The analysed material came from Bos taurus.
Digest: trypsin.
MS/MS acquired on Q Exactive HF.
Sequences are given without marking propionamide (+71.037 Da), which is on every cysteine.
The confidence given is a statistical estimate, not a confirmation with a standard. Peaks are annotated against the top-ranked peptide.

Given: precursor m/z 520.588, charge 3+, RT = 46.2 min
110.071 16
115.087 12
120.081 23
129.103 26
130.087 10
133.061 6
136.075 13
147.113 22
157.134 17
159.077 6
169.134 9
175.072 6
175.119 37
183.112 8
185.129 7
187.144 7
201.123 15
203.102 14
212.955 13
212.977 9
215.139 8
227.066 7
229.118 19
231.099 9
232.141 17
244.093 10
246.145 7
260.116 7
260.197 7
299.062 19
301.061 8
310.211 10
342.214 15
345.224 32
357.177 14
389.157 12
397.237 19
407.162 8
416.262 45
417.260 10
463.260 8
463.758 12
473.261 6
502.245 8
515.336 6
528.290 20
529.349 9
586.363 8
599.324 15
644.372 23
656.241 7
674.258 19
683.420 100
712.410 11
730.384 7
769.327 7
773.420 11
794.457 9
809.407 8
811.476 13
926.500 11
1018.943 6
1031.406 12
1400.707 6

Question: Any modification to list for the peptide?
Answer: Modifications to report: none.

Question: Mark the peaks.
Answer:
- 175.12: y(1) +R
- 232.14: y(2) +G
- 345.22: y(3) +L
- 416.26: y(4) +A
- 529.35: y(5) +L
- 644.37: y(6) +D
- 773.42: y(7) +E
- 674.26: b(6)
- 1031.41: b(9) +IED
- 656.24: b(6)-H2O
- 769.33: b(7)-H2O
- 110.07: imm(H)

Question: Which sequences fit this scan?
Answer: CTHSSSIEDLALGR
Confidence: high, 99%
Alternative assignments: none found

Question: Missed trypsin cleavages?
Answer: No, none.